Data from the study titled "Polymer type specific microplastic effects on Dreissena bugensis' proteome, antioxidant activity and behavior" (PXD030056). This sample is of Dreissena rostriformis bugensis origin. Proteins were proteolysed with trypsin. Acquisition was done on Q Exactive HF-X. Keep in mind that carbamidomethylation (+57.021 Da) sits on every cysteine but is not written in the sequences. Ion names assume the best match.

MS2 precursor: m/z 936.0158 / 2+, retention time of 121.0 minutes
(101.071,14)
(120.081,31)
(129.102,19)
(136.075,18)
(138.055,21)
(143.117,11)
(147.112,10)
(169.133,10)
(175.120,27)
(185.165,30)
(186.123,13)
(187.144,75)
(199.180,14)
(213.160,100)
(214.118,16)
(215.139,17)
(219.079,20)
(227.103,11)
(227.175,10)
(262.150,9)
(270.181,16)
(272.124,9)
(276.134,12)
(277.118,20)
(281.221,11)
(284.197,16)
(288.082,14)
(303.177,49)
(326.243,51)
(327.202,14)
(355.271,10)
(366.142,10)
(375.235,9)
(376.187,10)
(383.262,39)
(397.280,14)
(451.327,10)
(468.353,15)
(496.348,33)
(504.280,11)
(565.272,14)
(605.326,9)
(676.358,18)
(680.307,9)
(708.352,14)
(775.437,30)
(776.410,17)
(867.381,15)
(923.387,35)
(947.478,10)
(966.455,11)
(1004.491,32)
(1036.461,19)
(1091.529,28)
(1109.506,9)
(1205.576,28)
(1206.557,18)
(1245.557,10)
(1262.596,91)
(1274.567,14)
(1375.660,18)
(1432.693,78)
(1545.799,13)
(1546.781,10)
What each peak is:
m/z 175.120: y_1+
m/z 185.165: a_2+
m/z 199.180: LI-CO internal
m/z 213.160: b_2+
m/z 227.175: LI internal
m/z 262.150: y_2+
m/z 272.124: GDV internal
m/z 284.197: IIG internal
m/z 326.243: b_3+
m/z 375.235: y_3+
m/z 397.280: LIIG internal
m/z 468.353: a_5+
m/z 496.348: b_5+
m/z 504.280: y_4+
m/z 605.326: y_5+
m/z 676.358: y_6+
m/z 708.352: y_15-NH3++
m/z 775.437: y_7+
m/z 947.478: y_9+
m/z 1004.491: y_10+
m/z 1091.529: y_11+
m/z 1205.576: y_12+
m/z 1245.557: y_13-NH3+
m/z 1262.596: y_13+
m/z 1375.660: y_14+
m/z 1432.693: y_15+
m/z 1545.799: y_16+
ID: VLIIGIGNSGGDVATELSR
Match confidence: secure
Formula: C80H139N23O28; Calculated monoisotopic mass: 1870.0160 Da; Mass error: +0.6 ppm; Explained intensity: 52%; Backbone bonds with an ion: 16 of 18; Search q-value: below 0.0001; Source protein: Flavin-containing monooxygenase (DPMN_042544, A0A9D4HX48); Precursor neutral mass: 1870.017 Da